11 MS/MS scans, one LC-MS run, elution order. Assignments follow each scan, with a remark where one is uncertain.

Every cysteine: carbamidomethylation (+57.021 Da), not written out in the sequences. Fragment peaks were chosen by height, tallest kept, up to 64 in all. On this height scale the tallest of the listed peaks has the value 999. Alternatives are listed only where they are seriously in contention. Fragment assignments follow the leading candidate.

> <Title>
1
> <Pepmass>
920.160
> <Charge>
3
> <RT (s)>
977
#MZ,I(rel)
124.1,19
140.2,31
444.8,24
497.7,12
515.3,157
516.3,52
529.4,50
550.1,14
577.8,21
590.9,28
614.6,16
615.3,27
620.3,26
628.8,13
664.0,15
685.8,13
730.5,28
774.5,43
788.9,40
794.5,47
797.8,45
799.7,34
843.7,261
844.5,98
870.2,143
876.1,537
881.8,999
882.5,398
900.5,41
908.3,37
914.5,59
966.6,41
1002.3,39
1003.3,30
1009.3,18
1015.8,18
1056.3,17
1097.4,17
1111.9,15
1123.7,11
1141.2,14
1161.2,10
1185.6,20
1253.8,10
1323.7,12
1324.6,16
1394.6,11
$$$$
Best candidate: unknown

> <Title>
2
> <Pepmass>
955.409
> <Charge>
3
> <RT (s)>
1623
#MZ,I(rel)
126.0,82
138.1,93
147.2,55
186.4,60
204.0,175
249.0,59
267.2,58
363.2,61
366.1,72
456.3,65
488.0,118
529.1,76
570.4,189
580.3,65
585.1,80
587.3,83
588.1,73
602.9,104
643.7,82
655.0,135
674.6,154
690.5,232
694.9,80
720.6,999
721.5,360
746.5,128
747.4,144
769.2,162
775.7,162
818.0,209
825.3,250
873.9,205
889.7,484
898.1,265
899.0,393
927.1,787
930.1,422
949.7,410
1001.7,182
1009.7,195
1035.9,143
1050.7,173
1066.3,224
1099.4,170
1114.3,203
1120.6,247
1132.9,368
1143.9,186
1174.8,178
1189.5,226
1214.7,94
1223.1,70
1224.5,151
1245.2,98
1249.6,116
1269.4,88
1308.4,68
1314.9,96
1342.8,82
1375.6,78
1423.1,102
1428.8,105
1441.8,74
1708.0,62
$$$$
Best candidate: not identified

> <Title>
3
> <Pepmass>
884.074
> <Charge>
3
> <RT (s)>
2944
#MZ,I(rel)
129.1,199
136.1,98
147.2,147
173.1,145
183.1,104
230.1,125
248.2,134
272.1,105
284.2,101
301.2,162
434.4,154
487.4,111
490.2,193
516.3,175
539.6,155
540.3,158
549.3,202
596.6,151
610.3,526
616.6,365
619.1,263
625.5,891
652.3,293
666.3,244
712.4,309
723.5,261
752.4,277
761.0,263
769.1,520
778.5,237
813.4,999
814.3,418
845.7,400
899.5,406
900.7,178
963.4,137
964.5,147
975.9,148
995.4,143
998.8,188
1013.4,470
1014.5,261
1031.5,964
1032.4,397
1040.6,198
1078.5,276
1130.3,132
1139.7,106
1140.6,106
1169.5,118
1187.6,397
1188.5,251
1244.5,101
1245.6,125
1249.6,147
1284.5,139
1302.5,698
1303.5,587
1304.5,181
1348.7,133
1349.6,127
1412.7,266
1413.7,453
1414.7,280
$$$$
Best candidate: unknown

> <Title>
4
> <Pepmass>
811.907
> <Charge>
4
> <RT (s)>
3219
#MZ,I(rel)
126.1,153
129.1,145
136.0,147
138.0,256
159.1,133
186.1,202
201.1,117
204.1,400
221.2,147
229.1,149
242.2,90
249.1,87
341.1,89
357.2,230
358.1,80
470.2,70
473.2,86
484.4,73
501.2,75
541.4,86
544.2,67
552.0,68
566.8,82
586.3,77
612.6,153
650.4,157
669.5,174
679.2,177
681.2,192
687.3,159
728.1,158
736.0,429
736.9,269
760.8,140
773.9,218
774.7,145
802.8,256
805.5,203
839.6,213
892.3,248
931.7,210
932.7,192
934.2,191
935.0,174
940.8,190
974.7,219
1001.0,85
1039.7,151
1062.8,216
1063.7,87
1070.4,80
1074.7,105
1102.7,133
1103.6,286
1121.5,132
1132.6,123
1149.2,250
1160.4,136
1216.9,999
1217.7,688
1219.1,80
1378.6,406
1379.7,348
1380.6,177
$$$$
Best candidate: no peptide assigned

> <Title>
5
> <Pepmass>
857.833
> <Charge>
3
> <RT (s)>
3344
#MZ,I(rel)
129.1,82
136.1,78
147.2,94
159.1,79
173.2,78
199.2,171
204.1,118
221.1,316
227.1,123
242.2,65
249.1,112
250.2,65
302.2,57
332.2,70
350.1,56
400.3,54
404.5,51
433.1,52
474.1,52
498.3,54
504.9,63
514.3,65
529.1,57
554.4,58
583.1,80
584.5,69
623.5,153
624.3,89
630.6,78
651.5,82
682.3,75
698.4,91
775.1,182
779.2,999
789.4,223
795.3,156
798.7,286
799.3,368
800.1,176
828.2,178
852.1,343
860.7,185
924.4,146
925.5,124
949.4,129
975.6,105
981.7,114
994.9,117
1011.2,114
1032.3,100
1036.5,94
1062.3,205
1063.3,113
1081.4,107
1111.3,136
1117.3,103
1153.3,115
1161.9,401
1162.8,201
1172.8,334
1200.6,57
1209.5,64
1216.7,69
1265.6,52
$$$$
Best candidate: unknown

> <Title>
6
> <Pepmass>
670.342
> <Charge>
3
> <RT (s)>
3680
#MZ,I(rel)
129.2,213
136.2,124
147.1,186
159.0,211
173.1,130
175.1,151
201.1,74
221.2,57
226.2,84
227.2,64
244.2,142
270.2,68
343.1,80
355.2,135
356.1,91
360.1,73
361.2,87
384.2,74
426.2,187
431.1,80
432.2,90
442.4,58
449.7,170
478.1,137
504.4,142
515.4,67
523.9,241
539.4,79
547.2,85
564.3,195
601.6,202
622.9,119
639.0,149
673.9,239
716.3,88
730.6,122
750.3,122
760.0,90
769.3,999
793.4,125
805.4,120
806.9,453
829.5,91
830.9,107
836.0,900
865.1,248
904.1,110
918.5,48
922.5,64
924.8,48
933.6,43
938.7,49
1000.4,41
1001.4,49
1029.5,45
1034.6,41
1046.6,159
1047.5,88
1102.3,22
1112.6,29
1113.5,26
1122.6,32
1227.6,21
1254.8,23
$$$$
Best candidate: no confident match

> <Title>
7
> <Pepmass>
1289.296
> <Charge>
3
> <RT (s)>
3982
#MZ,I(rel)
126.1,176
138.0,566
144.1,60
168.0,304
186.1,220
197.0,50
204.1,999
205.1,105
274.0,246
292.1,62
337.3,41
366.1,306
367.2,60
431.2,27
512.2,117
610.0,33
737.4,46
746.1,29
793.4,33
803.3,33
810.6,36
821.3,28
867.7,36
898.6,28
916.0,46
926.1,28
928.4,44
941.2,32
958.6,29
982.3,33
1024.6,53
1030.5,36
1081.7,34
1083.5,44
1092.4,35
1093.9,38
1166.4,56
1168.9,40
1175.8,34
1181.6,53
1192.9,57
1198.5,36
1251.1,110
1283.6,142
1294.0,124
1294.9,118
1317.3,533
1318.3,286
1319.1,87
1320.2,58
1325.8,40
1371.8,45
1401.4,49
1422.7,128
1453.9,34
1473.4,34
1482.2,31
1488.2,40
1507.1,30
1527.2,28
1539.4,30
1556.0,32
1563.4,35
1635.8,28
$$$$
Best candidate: no confident match

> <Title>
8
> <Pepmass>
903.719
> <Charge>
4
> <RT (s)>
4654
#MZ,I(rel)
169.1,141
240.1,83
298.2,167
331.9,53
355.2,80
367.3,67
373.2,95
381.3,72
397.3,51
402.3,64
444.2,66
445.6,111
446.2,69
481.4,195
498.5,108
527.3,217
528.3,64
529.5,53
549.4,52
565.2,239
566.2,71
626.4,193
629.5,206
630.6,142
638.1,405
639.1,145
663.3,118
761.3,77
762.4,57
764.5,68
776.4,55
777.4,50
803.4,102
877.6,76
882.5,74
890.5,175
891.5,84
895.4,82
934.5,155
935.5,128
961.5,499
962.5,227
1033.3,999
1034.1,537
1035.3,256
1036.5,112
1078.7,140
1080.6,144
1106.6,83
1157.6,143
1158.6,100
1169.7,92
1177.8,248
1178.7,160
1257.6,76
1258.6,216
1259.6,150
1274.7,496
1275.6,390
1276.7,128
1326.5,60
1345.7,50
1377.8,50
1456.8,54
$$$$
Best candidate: unassigned

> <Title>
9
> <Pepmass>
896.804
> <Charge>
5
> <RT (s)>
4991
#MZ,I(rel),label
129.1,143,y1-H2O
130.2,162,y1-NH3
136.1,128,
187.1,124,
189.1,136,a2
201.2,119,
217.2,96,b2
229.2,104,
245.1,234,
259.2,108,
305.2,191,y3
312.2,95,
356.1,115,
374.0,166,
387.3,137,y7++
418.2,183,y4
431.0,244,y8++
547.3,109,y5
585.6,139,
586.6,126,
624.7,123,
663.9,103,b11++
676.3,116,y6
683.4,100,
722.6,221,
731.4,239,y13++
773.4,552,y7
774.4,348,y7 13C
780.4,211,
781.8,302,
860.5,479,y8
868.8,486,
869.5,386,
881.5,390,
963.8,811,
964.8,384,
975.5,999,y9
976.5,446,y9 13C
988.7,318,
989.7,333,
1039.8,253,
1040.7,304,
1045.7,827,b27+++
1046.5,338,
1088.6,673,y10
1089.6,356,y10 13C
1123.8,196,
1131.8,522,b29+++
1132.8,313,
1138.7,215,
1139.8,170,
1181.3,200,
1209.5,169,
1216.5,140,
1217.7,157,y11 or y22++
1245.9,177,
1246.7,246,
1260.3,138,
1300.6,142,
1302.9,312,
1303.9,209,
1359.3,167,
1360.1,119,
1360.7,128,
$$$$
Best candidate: SENGETWKEHQFDSKNEDLAELLNGM[Oxidation]DEELDSPEELGTK - 50%; or SENGETW[Oxidation]KEHQFDSKNEDLAELLNGMDEELDSPEELGTK - 30%; or SENGETWKEH[Oxidation]QFDSKNEDLAELLNGMDEELDSPEELGTK - 10%

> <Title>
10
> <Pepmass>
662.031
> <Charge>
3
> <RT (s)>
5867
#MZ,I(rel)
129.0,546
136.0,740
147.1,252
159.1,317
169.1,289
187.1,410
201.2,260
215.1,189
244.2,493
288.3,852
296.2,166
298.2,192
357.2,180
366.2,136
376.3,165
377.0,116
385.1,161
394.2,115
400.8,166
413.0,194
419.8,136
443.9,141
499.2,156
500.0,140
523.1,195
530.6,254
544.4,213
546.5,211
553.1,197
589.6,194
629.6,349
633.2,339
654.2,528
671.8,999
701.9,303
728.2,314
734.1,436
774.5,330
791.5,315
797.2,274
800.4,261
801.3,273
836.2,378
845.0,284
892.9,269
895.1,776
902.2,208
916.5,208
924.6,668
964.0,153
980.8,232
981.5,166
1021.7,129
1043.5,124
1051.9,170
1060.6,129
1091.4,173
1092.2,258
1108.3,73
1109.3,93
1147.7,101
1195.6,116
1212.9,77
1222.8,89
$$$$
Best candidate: unidentified

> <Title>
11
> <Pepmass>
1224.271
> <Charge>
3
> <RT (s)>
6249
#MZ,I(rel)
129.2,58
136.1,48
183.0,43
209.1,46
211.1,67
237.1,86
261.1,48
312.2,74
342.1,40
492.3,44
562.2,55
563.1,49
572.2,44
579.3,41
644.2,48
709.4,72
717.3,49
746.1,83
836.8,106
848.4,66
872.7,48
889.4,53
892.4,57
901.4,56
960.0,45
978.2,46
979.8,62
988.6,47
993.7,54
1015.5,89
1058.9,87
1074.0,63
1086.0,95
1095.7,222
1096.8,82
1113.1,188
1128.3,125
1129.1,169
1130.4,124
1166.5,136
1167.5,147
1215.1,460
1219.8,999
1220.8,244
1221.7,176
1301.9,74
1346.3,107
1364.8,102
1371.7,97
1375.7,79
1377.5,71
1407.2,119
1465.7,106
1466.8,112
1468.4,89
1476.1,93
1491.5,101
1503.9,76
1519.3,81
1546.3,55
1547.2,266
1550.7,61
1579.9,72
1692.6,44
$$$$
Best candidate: no reliable match

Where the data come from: The sample is from Mus musculus. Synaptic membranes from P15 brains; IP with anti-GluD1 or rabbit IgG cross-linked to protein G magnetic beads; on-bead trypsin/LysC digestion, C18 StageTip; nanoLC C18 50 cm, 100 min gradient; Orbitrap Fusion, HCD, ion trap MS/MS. Enzymatic digestion was performed using trypsin. Acquired on Orbitrap Fusion Lumos with HCD. Fragment masses are of low resolution, good to about 0.5 m/z.